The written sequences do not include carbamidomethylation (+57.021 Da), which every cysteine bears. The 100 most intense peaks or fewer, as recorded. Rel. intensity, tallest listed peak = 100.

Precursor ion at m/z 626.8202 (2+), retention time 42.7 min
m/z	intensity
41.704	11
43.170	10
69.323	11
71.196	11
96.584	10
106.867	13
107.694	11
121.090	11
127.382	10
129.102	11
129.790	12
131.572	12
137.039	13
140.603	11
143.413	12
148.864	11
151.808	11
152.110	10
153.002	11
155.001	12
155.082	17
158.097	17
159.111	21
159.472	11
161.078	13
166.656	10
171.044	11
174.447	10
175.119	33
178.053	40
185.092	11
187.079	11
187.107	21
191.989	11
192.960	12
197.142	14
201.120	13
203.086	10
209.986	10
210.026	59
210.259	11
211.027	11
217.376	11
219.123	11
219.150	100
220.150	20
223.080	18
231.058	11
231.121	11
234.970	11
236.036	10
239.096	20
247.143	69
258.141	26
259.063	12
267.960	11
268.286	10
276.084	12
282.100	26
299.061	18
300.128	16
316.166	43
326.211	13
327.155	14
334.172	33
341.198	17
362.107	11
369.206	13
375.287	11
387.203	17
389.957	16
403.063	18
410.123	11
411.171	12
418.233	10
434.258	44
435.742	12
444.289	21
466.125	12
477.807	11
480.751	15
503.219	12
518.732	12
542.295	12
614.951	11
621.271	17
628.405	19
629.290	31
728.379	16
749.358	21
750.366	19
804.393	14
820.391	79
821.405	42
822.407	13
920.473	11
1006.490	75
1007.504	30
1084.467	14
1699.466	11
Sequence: FVSVAEADMKR
Certainty: 98%
Mods: none; Calculated monoisotopic mass: 1251.6282 Da; Bond coverage: 6 of 10; Organism: Chlamydomonas reinhardtii; Neutral mass: 1251.626 Da; Order not fixed by the main ion series: F1-V2, E6-D8, M9-K10
Peak labels:
- 175.119: y1
- 219.150: a2
- 247.143: b2
- 316.166: b3-H2O
- 334.172: b3
- 434.258: y3
- 749.358: y6
- 750.366: y6 13C
- 820.391: y7
- 1006.490: y9

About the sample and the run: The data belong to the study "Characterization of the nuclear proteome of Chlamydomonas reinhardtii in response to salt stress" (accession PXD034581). The sample was sourced from Chlamydomonas reinhardtii. The protease used was trypsin. The experiment used maXis as its mass spectrometer.